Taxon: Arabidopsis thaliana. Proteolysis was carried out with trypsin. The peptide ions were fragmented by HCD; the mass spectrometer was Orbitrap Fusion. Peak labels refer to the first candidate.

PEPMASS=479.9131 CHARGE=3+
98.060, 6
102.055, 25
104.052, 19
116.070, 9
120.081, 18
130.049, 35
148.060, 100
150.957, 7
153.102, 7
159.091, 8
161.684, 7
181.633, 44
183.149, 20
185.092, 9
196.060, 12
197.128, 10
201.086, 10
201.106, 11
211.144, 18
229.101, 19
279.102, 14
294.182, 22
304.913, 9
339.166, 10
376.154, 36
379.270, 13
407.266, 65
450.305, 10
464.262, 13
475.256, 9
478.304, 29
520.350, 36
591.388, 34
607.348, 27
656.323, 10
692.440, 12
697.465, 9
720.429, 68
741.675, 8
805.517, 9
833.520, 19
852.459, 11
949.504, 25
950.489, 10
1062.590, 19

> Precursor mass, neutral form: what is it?
1436.717 Da, found by subtracting 1.00728 from the m/z and multiplying the difference by 3.

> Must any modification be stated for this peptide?
No modification to report.

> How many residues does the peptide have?
Residue count: 13.

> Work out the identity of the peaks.
148.060 y1, 720.429 b7, 407.266 b4, 376.154 y3, 520.350 b5, 130.049 y1-H2O, 591.388 b6, 478.304 internal-PPVLA, 607.348 internal-PPVLAE, 102.055 imm(E), 294.182 internal-PPV, 183.149 a2, 229.101 internal-PM, 104.052 imm(M), 1062.590 b10, 833.520 b8, 211.144 b2, 279.102 y2, 379.270 a4, 692.440 a7, 201.106 internal-PM-CO, 197.128 internal-PV, 201.086 internal-AE, 805.517 a8

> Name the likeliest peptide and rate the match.
* IPPVLAELNDPME [99%]

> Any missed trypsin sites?
There are none.

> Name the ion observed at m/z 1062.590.
The ion b10 gives the peak at m/z 1062.590; it corresponds to the first 10 residues (IPPVLAELND), charge 1+.

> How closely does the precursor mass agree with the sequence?
The mass error is -3.2 ppm, as the calculated m/z is 479.9146.